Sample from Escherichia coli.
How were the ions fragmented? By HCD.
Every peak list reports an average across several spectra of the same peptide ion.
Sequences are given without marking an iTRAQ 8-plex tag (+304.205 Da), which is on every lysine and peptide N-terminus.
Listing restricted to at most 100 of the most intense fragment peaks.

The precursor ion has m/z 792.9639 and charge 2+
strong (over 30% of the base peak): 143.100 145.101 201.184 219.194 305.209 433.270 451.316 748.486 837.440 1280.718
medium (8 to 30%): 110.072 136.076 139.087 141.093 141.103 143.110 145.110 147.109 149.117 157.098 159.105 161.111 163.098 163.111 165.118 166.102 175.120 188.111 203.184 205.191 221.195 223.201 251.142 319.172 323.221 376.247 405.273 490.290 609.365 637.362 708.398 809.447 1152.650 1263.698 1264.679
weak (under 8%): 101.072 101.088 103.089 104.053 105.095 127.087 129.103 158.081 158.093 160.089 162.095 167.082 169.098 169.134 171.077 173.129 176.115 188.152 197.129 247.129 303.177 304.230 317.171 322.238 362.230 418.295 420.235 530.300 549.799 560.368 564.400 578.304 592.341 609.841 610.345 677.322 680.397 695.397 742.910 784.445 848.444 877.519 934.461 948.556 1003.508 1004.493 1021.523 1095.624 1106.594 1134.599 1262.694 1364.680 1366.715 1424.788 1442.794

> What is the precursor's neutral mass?
That works out to 1583.913 Da: (m/z − 1.00728) × 2.

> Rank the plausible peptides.
QGFAEPSLK (almost certain, 99%)

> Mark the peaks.
433.270 b1, 748.486 y4, 837.440 b5, 451.316 y1, 305.209 intact tag, 637.362 b3, 708.398 b4, 609.365 a3, 490.290 b2, 1152.650 y8, 405.273 a1, 809.447 a5, 564.400 y2, 1134.599 b8, 948.556 y6, 1004.493 b7-17, 877.519 y5, 1003.508 b7-18, 1021.523 b7, 680.397 a4, 1095.624 y7, 101.072 imm Q, 1106.594 a8, 784.445 parent-17^2

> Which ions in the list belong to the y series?
y1, y2, y4, y5, y6, y7 and y8.

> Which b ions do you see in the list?
b1, b2, b3, b4, b5, b7 and b8.